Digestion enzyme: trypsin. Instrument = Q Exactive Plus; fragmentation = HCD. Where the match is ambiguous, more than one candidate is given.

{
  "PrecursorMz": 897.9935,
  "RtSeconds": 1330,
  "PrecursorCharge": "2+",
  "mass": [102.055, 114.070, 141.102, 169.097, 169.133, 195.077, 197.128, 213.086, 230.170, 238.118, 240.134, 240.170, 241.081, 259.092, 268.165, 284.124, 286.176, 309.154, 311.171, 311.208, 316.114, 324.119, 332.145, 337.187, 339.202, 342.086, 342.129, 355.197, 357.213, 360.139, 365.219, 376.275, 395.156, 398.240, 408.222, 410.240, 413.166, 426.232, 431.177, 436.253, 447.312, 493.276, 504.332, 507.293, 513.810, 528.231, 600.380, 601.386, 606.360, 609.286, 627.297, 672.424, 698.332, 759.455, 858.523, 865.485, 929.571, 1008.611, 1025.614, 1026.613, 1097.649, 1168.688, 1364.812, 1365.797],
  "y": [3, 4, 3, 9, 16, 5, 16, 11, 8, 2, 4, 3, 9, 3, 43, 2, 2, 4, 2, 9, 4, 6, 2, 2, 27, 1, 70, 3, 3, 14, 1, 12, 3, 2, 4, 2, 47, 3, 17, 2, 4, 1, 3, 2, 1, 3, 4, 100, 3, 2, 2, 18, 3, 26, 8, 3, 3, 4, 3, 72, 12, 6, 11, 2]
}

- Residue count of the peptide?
  Length: 17 residues.

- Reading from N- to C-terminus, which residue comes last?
  The residue is lysine (K).

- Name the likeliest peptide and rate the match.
  (+42.01)-SETAPVAAPAVSAPGAK(+229.16)
Reliability: 99%
Other possibilities: n/a

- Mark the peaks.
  {"102.055": "a1", "141.102": "AP-CO internal", "169.097": "AP internal", "169.133": "PV-CO internal", "197.128": "PV internal", "230.170": "intact tag", "240.134": "AAP internal", "241.081": "b2-H2O", "259.092": "b2", "268.165": "APV internal", "311.171": "AAPA internal", "332.145": "a3", "339.202": "APVA internal", "342.129": "b3-H2O", "355.197": "PAVS internal", "360.139": "b3", "376.275": "y1", "413.166": "b4-H2O", "426.232": "PAVSA internal", "431.177": "b4", "436.253": "PVAAP internal", "447.312": "y2", "504.332": "y3", "507.293": "PVAAPA internal", "513.810": "y9++", "528.231": "b5", "601.386": "y4", "609.286": "b6-H2O", "627.297": "b6", "672.424": "y5", "698.332": "b7", "759.455": "y6", "858.523": "y7", "1008.611": "y9-H2O", "1026.613": "y9", "1097.649": "y10", "1168.688": "y11", "1364.812": "y13"}

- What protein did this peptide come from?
  Histone H1 (P09987), residues 2 to 18.

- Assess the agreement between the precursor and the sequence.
  m/z calculated: 897.9936. Resulting error: -0.1 ppm.

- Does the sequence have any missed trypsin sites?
  None present.

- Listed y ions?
  y1, y2, y3, y4, y5, y6, y7, y9, y10, y11 and y13.